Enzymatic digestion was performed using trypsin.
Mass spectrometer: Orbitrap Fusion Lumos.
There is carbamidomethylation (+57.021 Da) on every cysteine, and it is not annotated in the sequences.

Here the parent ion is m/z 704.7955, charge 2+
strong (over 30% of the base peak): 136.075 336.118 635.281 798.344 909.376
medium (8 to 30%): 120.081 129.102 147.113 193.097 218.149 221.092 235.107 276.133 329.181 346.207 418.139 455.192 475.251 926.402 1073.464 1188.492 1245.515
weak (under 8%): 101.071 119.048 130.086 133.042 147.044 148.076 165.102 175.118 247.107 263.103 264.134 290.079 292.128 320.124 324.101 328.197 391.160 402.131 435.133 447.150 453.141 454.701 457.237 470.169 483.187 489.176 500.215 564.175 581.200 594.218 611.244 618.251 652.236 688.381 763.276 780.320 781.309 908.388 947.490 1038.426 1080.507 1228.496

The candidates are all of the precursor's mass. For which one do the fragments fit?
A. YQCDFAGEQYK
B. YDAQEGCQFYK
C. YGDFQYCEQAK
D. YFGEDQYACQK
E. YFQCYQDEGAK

Candidate C.

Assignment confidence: 99%
Peaks accounted for: y_1 (147.11), y_2 (218.15), y_3 (346.21), y_4 (475.25), y_5 (635.28), y_6 (798.34), y_7 (926.40), y_8 (1073.46), y_9 (1188.49), y_10 (1245.52), b_2 (221.09), b_3 (336.12), b_4 (483.19), b_5 (611.24), y_1-H2O (129.10), y_1-NH3 (130.09), y_3-H2O (328.20), y_3-NH3 (329.18), y_4-H2O (457.24), y_5-NH3 (618.25), y_6-NH3^2 (391.16), y_7-H2O (908.39), y_7-NH3 (909.38), y_7-H2O^2 (454.70), y_7-NH3^2 (455.19), y_10-NH3 (1228.50), b_5-NH3 (594.22), a_2 (193.10), internal-DF-CO (235.11), internal-DF (263.10), internal-QY-CO (264.13), internal-FQ (276.13), internal-CE (290.08), internal-QY (292.13), internal-GDF (320.12), internal-YC (324.10), internal-CEQ (418.14), internal-YCE-H2O (435.13), internal-YCE (453.14), internal-CEQA (489.18), internal-QYCE (581.20), imm(Q) (101.07), imm(F) (120.08), imm(C(cam)) (133.04), imm(Y) (136.08)